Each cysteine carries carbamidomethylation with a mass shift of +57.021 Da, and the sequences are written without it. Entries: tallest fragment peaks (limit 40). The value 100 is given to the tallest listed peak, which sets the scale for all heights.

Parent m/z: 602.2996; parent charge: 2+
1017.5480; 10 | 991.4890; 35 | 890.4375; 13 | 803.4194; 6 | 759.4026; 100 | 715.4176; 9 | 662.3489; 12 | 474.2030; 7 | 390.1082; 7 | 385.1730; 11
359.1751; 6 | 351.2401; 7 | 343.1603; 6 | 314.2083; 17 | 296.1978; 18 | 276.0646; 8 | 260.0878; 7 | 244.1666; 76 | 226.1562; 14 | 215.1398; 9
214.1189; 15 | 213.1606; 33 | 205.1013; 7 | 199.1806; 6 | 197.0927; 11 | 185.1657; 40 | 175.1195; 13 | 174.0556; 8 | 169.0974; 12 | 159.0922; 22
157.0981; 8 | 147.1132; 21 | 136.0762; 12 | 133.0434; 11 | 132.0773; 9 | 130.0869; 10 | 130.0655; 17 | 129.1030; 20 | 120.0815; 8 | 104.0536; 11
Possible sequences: {"VNCDLGGMIPK": "90%"}
Mods: only the fixed ones
Molecular formula: C50H86N14O16S2
Monoisotopic mass: 1202.5788 Da
Cleavages seen: 4 of 10
Precursor neutral mass: 1202.585 Da
Peak assignments: [(147.1132, "y(1)"), (244.1666, "y(2)"), (715.4176, "y(7)"), (214.1189, "b(2)"), (129.1030, "y(1)-H2O"), (130.0869, "y(1)-NH3"), (226.1562, "y(2)-H2O"), (197.0927, "b(2)-NH3"), (343.1603, "int(DLGG)"), (359.1751, "int(LGGM)"), (390.1082, "int(NCD)"), (104.0536, "immonium M"), (133.0434, "immonium C(cam)")]
Looks chimeric with: VLTMPSAELSR, 2+, precursor 602.33. Ions: y(1) 175.1195, b(2) 213.1606, b(3) 314.2083, y(6) 662.3489, y(7) 759.4026, y(8) 890.4375, y(9) 991.4890

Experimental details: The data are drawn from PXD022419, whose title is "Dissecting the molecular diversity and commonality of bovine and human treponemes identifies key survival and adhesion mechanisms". Recorded for this sample: organism: Treponema sp. T19; material: cell pellet. For digestion, trypsin was used. These spectra were measured on Q Exactive.